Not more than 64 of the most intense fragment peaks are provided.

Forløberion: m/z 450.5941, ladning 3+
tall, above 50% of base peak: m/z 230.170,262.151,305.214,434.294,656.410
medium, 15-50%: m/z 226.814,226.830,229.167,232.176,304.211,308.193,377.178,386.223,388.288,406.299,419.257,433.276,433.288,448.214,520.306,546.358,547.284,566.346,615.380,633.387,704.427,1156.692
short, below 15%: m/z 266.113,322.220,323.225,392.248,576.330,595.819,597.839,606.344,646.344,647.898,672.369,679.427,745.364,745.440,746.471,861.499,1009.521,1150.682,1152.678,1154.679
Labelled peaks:
y2 262.151
intact tag 305.214
y3 377.178
b2 433.276
y4 448.214
b3 546.358
y5 547.284
b4-H2O 615.380
b4 633.387
b5 704.427
Matches:
1) [TMTpro]-GALSAVVADSR 99%
Precursor neutral mass: 1348.760 Da
Order not shown by the fragments: G1-A2, S10-R11

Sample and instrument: Digestion: trypsin. MS instrument: Orbitrap Fusion Lumos.